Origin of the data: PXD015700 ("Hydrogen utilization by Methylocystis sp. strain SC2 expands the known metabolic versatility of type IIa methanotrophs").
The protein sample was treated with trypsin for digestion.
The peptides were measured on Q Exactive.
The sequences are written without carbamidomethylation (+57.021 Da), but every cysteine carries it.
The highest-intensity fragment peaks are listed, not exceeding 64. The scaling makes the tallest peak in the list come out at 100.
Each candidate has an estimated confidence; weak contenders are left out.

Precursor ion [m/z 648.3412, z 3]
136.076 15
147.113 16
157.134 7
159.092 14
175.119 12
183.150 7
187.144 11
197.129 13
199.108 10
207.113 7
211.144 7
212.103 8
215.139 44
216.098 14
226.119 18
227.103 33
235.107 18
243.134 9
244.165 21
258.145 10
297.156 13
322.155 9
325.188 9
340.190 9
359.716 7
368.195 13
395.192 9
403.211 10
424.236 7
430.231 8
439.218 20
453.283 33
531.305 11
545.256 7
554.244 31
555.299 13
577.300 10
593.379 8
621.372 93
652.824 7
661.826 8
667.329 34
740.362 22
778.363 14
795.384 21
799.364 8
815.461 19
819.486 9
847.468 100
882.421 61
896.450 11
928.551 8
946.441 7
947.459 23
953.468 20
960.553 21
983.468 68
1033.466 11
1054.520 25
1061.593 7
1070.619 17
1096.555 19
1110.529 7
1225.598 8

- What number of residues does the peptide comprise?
  17 amino acid residues.

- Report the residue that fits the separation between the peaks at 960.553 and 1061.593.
  Delta = 101.040; match: threonine (T) (residue mass 101.048).

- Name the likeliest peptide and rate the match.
  KPNIPAPEITSQIDYEK
Certainty: very high

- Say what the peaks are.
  [(136.076, "imm Y"), (147.113, "y1"), (183.150, "IP-CO internal"), (187.144, "IT-CO internal"), (197.129, "IT-H2O internal"), (199.108, "PE-CO internal"), (211.144, "IP internal"), (212.103, "PN internal"), (215.139, "IT internal"), (216.098, "SQ internal"), (227.103, "PE internal"), (258.145, "y2-H2O"), (325.188, "PNI internal"), (359.716, "b7^2"), (395.192, "PAPE internal"), (424.236, "b8^2"), (439.218, "y3"), (453.283, "b4"), (531.305, "b10^2"), (554.244, "y4"), (593.379, "a6"), (621.372, "b6"), (652.824, "y11-H2O^2"), (661.826, "y11^2"), (667.329, "y5"), (778.363, "y6-NH3"), (795.384, "y6"), (847.468, "b8"), (882.421, "y7"), (960.553, "b9"), (983.468, "y8"), (1061.593, "b10"), (1096.555, "y9"), (1225.598, "y10")]
Probable co-eluting peptide: ELTGGVYFGEPK (2+, m/z 648.83): b2 243.134, y2 244.165, y4 430.231, y5 577.300, y6 740.362, y8 896.450, y9 953.468, y10 1054.520